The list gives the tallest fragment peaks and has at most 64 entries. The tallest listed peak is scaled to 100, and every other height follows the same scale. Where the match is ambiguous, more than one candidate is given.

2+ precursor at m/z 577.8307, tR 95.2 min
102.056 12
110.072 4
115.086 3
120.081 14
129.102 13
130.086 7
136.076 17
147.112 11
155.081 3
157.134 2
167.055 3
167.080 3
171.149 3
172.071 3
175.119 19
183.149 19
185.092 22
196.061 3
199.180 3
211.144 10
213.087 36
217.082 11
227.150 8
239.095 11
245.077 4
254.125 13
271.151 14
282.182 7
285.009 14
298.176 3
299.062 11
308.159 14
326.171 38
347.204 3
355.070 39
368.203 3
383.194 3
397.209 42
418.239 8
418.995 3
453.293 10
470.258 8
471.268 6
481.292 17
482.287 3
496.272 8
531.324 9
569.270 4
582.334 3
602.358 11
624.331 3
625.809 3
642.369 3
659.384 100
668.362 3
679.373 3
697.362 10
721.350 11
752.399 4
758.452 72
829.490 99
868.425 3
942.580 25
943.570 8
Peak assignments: 175.119 is y1 +R, 347.204 is y3 +AT, 418.239 is y4 +A, 531.324 is y5 +L, 602.358 is y6 +A, 659.384 is y7 +G, 758.452 is y8 +V, 829.490 is y9 +A, 942.580 is y10 +I, 213.087 is b2 +DP, 326.171 is b3 +I, 397.209 is b4 +A, 496.272 is b5 +V, 624.331 is b7 +GA, 308.159 is b3-H2O, 185.092 is a2, 298.176 is a3, 183.149 is int PI-CO, 211.144 is int PI, 282.182 is int PIA
Best candidate: DPIAVGALAATR
Confidence: very high, 99%
Theoretical neutral mass: 1153.6455 Da; Precursor mass error: +1.1 ppm; Matched intensity: 62%; Cleavages seen: 9 of 11; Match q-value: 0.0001; Observed mass: 1153.647 Da; Residues whose order the peaks leave open: D1-P2, A10-T11

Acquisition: The sample was digested using trypsin. The mass spectrometer used for acquisition was Q Exactive.